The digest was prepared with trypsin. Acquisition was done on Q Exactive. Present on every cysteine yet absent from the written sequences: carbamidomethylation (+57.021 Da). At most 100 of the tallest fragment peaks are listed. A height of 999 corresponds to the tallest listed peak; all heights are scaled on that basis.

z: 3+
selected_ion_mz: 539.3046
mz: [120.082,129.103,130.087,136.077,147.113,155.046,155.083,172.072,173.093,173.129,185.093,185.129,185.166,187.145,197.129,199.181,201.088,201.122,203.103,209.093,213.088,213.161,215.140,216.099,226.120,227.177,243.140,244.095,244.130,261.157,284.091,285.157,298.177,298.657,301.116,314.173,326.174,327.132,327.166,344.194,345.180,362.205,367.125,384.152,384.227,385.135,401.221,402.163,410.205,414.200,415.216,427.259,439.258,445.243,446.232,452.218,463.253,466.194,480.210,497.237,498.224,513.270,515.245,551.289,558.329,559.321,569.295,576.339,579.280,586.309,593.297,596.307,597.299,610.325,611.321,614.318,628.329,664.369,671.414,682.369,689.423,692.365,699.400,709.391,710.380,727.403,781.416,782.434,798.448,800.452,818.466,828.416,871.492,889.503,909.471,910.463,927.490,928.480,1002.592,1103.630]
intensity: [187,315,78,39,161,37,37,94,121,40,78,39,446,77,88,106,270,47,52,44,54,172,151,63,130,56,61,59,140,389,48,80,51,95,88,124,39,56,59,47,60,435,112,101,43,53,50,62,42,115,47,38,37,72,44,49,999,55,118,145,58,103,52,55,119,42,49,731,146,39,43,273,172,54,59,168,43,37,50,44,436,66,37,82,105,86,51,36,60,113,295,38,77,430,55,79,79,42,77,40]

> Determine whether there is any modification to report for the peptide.
No.

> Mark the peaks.
y1: 147.113
y2: 261.157
y3: 362.205
y4: 463.253
y5: 576.339
y6: 689.423
y7: 818.466
y8: 889.503
y9: 1002.592
y10: 1103.630
b2: 213.161
b4: 384.227
b5: 513.270
b6: 614.318
b7: 727.403
b8: 798.448
b9: 927.490
y1-H2O: 129.103
y1-NH3: 130.087
y2-NH3: 244.130
y3-H2O: 344.194
y3-NH3: 345.180
y3-NH3++: 173.093
y4-H2O: 445.243
y4-NH3: 446.232
y5-H2O: 558.329
y6-H2O: 671.414
y7-H2O: 800.452
y7-NH3++: 401.221
y8-H2O: 871.492
b6-H2O: 596.307
b7-H2O: 709.391
b7-NH3: 710.380
b8-NH3: 781.416
b9-H2O: 909.471
b9-NH3: 910.463
a2: 185.166
internal GN: 172.072
internal TT-H2O: 185.093
internal IA: 185.129
internal TI-CO: 187.145
internal TI-H2O: 197.129
internal LL-CO: 199.181
internal AE: 201.088
internal TT: 203.103
internal TI: 215.140
internal TN: 216.099
internal LL: 227.177
internal NE: 244.095
internal LGN: 285.157
internal GNE: 301.116
internal IAE: 314.173
internal GNET: 402.163
internal LGNE: 414.200
internal IAEL: 427.259

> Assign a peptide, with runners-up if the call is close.
VLGNETIAELLTTNK - very strong, 99%

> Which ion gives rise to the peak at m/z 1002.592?
m/z 1002.592 is labelled y9, which refers to the last 9 residues (IAELLTTNK), charge 1+.

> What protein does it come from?
COP9 signalosome complex subunit 3 (AT9943_LOCUS19111, A0A7G2FEI6), residues 548 to 562; number of other genes with the same peptide: 5.